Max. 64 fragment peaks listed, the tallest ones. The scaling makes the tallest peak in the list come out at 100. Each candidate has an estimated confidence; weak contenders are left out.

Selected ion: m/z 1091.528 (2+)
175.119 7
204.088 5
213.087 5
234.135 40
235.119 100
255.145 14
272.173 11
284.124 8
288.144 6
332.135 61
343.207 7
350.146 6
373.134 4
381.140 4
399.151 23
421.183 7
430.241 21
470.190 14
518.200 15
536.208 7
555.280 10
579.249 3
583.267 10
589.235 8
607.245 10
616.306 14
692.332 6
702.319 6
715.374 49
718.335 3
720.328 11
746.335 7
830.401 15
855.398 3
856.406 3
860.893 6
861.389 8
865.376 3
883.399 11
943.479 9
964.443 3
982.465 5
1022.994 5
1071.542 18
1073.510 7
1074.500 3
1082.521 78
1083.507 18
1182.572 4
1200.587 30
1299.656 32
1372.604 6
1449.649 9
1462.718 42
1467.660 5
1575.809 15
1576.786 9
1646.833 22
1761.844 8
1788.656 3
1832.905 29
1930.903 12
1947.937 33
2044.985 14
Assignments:
  175.119 y1
  272.173 y2
  343.207 y3
  430.241 y4
  616.306 y6
  715.374 y7
  830.401 y8
  943.479 y9
  1071.542 y10
  1200.587 y11
  1299.656 y12
  1462.718 y13
  1575.809 y14
  1646.833 y15
  1761.844 y16
  1832.905 y17
  1947.937 y18
  2044.985 y19
  1022.994 y19 2+
  235.119 b2
  350.146 b3
  421.183 b4
  536.208 b5
  607.245 b6
  720.328 b7
  883.399 b8
  982.465 b9
  1467.660 b13
  255.145 y2-NH3
  1182.572 y11-H2O
  1930.903 y18-NH3
  332.135 b3-H2O
  518.200 b5-H2O
  589.235 b6-H2O
  702.319 b7-H2O
  865.376 b8-H2O
  964.443 b9-H2O
  1449.649 b13-H2O
  579.249 a6
  692.332 a7
  855.398 a8
  1082.521 precursor-H2O 2+
  213.087 PD internal
  284.124 PDA internal
  373.134 DADA internal
  399.151 PDAD internal
  470.190 PDADA internal
  856.406 a8 isotope
Possible sequences:
1. HPDADALYVEQIDVGESAPR, 99%
Monoisotopic mass: 2181.0338 Da
Explained intensity: 85%
Bond coverage: 18 of 19
Organism: Caenorhabditis elegans

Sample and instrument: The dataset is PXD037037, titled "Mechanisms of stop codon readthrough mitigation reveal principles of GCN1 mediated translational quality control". Organisms in this study: Caenorhabditis elegans and Homo sapiens. Peptides were generated by digestion with trypsin. MS2 spectra: HCD, acquired on Q Exactive HF.